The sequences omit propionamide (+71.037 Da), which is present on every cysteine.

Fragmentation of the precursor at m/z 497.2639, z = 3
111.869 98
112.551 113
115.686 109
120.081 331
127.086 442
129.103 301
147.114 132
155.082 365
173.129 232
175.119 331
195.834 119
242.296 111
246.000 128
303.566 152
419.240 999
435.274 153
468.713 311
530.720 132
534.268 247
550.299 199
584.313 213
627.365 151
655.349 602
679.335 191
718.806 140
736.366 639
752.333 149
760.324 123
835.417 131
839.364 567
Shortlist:
* QRVEAAVGEDLFR (high)
Elemental formula: C64H104N20O21 | Measured neutral mass: 1488.770 Da | Residues whose order the peaks leave open: Q1-A5, L11-F12
Peak identities:
m/z 120.081: Imm-F
m/z 175.119: y1
m/z 435.274: y3
m/z 550.299: y4
m/z 584.313: b5
m/z 655.349: b6
m/z 679.335: y5
m/z 736.366: y6
m/z 835.417: y7

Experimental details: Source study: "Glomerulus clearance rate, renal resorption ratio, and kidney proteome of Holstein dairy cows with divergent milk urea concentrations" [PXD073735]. Organism: Bos taurus. Sample conditions: strain: German Holstein; material: kidney cortex and medulla; medium: total mixed ration, 15% crude protein. Peptides were produced with trypsin as the protease. The peptides were measured on Q Exactive HF.